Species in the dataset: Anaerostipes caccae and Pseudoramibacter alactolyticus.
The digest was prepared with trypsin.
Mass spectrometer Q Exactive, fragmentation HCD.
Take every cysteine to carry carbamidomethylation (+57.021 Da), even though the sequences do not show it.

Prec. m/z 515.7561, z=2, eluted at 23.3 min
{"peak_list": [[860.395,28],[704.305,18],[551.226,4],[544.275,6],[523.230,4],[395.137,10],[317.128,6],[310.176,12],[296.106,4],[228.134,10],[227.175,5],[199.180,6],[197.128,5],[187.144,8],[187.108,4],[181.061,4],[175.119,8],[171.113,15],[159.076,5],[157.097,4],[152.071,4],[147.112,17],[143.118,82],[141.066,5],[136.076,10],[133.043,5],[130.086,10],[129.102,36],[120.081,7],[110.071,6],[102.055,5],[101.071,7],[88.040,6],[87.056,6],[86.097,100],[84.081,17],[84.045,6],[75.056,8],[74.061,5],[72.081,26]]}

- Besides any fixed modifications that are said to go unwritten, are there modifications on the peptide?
  No, none.

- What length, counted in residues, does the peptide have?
  The peptide is 9 residues long.

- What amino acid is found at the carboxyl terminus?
  Lysine (K).

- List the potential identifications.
  - GIGVCYAYK (99%)

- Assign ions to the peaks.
  72.081 V immonium | 84.081 K-NH3 immonium | 86.097 L/I immonium | 129.102 y1-H2O | 130.086 y1-NH3 | 133.043 C(cam) immonium | 136.076 Y immonium | 143.118 a2 | 147.112 y1 | 157.097 GV internal | 171.113 b2 | 228.134 b3 | 310.176 y2 | 317.128 GVC internal | 395.137 CYA internal | 544.275 y4 | 704.305 y5 | 860.395 y7

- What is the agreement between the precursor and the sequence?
  The error is +2.2 ppm relative to the theoretical m/z of 515.7550.

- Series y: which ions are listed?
  y1, y2, y4, y5 and y7.

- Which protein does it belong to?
  Adenylosuccinate synthetase (purA, E6MJV0, Pseudoramibacter alactolyticus), residues 143 to 151.

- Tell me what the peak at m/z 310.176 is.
  m/z 310.176 represents y2, namely the last 2 residues (YK), charge 1+.